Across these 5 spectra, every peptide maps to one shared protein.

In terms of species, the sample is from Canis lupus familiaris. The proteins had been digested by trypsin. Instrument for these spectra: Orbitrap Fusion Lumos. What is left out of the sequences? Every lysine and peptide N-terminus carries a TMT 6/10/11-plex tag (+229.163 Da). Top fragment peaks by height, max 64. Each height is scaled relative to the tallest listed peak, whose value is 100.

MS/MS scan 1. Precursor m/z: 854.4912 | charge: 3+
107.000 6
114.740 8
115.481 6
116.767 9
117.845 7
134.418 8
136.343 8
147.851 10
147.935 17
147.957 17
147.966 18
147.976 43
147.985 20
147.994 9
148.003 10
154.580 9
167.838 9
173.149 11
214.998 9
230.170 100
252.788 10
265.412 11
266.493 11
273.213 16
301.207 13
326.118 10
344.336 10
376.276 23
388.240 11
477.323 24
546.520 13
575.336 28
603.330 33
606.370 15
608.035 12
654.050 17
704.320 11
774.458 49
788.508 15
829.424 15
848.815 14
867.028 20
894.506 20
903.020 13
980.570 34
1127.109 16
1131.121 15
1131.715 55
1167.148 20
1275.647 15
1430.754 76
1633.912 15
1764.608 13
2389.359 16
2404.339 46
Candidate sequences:
  ASSQPEKEDKPAETK - 99%
Matched peaks: intact tag at 230.17, a1 at 273.21, b1 at 301.21, y1 at 376.28, b2 at 388.24, y2 at 477.32, a4 at 575.34, b4 at 603.33, y3 at 606.37, y5 at 774.46, b6 at 829.42, precursor-NH3^3+ at 848.82, y9^2+ at 867.03, b10^2+ at 894.51, y6 at 1131.72, b9 at 1430.75

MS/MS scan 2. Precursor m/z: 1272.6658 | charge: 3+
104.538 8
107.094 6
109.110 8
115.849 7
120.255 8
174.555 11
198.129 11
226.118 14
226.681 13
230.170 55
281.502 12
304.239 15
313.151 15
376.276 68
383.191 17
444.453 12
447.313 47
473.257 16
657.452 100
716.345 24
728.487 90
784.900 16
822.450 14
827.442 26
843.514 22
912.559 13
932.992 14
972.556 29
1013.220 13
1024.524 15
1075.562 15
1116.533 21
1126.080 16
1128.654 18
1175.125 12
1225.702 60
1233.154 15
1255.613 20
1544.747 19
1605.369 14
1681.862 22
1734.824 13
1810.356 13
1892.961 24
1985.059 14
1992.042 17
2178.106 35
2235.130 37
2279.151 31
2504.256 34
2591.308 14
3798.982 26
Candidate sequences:
  NENEGTLERPAQLPNVGETPQSPGVEDAPIAK - 99%
Matched peaks: int. PQ at 226.12, intact tag at 230.17, int. PQS at 313.15, y1 at 376.28, int. PGVE at 383.19, y2 at 447.31, b2 at 473.26, y4 at 657.45, b4 at 716.35, y5 at 728.49, b12^2+ at 784.90, y6 at 843.51, y7 at 972.56, b8 at 1116.53, y9 at 1128.65, y10 at 1225.70, b9-NH3 at 1255.61, b27^2+ at 1544.75, b13 at 1681.86, b15 at 1892.96, b16 at 1992.04, b18 at 2178.11, b19 at 2279.15, b21 at 2504.26, b22 at 2591.31

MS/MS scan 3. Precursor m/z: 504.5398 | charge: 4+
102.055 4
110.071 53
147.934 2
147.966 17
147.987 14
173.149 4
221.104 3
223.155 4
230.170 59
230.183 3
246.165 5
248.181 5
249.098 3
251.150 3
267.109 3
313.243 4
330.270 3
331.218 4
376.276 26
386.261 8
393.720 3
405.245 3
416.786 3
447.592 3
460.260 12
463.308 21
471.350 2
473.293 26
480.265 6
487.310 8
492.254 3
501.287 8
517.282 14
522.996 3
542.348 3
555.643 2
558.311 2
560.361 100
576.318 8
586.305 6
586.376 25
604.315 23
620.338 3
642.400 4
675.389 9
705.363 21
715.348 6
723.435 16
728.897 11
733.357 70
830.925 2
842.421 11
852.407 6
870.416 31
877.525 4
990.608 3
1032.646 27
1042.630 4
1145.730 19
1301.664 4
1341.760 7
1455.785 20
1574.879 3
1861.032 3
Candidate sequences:
  TEGSEHLKDPSK - 99%
Matched peaks: Imm-E at 102.06, Imm-H at 110.07, y2-H2O^2+ at 223.16, intact tag at 230.17, int. EH-H2O at 249.10, int. HL at 251.15, int. EH at 267.11, b1 at 331.22, y1 at 376.28, b8^3+ at 447.59, b2 at 460.26, y2 at 463.31, int. LK at 471.35, int. KD at 473.29, b7^2+ at 492.25, b3 at 517.28, y3-H2O at 542.35, y3 at 560.36, a4 at 576.32, b4-H2O at 586.31, int. LKD at 586.38, b4 at 604.32, y4 at 675.39, a5 at 705.36, b5-H2O at 715.35, int. HLKD at 723.44, b5 at 733.36, a6 at 842.42, b6-H2O at 852.41, b6 at 870.42, y5 at 1032.65, y6 at 1145.73, b9 at 1455.79

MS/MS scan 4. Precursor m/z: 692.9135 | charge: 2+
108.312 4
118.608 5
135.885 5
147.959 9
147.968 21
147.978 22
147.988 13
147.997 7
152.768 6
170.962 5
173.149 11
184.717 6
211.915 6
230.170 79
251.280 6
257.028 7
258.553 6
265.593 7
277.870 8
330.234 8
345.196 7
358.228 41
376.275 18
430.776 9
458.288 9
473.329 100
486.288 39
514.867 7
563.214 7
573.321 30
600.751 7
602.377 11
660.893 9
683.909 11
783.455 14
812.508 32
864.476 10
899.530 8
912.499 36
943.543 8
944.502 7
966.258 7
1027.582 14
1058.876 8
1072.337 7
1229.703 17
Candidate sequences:
  QQSPLEPK - 99%
Matched peaks: intact tag at 230.17, a1 at 330.23, b1 at 358.23, y1 at 376.28, a2 at 458.29, y2 at 473.33, b2 at 486.29, b3 at 573.32, y3 at 602.38, precursor-H2O^2+ at 683.91, b5 at 783.46, y5 at 812.51, y6 at 899.53, b6 at 912.50

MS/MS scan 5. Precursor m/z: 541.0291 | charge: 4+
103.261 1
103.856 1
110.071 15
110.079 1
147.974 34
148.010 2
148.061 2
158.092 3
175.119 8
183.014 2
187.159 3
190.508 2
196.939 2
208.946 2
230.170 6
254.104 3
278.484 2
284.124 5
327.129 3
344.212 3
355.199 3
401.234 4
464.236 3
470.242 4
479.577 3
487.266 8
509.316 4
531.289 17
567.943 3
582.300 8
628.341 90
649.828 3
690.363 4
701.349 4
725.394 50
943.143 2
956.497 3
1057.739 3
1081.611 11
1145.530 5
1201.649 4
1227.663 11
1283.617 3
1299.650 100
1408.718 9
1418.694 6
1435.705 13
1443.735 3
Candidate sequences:
  NGSTEVRPGGDHPPGEVAR - 99%
Matched peaks: Imm-H at 110.07, y1-NH3 at 158.09, y1 at 175.12, intact tag at 230.17, int. PGE at 284.12, int. PGGD at 327.13, b1 at 344.21, b2 at 401.23, b12^3+ at 479.58, b7^2+ at 487.27, y5 at 531.29, y6 at 628.34, y7 at 725.39, b7-NH3 at 956.50, b11 at 1299.65, b12-H2O at 1418.69, y14 at 1443.74

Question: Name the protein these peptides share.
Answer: LIM domain and actin binding 1 (LIMA1, A0A8C0PHB9).

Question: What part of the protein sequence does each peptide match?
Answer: NGSTEVRPGGDHPPGEVAR (92-110), TEGSEHLKDPSK (145-156), NENEGTLERPAQLPNVGETPQSPGVEDAPIAK (470-501), ASSQPEKEDKPAETK (513-527), QQSPLEPK (697-704).

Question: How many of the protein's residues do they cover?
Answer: Covered residues: 86/762 (11%).